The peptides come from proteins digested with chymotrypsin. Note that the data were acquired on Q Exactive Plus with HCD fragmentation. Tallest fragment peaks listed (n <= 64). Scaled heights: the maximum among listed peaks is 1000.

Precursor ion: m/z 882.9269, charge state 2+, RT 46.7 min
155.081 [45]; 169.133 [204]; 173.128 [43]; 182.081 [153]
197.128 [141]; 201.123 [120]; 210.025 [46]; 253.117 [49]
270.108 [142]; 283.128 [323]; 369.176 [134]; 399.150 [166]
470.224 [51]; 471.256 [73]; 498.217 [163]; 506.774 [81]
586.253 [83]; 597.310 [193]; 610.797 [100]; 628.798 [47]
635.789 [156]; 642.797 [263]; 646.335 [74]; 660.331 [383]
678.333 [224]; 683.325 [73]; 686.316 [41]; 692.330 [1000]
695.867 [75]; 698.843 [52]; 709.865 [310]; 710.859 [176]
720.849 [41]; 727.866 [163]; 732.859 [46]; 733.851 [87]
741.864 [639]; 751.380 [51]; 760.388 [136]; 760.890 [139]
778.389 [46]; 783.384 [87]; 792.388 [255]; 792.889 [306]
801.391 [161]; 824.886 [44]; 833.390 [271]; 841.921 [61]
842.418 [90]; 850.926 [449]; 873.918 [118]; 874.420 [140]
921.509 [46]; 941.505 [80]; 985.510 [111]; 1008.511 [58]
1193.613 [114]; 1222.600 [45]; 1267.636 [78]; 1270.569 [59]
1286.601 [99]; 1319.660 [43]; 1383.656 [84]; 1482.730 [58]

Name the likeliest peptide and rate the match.
VPGDEPREKM(ox)DLVTY - almost certain, 99%

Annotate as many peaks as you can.
155.08 (internal-PG); 169.13 (a2); 173.13 (internal-VT-CO); 182.08 (y1); 197.13 (b2); 201.12 (internal-VT); 270.11 (internal-PGD); 283.13 (y2); 369.18 (b4); 399.15 (internal-PGDE); 470.22 (a5); 498.22 (b5); 635.79 (b11++); 683.33 (b12-H2O++); 692.33 (b12++); 698.84 (y11++); 732.86 (b13-H2O++); 741.86 (b13++); 783.38 (b14-H2O++); 792.39 (b14++); 792.89 (b14++ M+1); 801.39 (y14-CH4SO++); 833.39 (y14++); 850.93 (precursor-CH4SO++); 873.92 (precursor-H2O++); 874.42 (precursor-NH3++); 1008.51 (b9); 1267.64 (y10); 1270.57 (b11); 1319.66 (b12-CH4SO); 1383.66 (b12); 1482.73 (b13)

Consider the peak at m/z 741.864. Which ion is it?
The ion b13++ accounts for m/z 741.864: the first 13 residues (VPGDEPREKMDLV), charge 2+.

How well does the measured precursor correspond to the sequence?
-0.4 ppm, based on a calculated m/z of 882.9273.

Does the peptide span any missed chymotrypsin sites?
Number missed: 1, directly after L12.

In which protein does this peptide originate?
2',3'-cyclic-nucleotide 3'-phosphodiesterase (CNP, P09543), residues 227 to 241.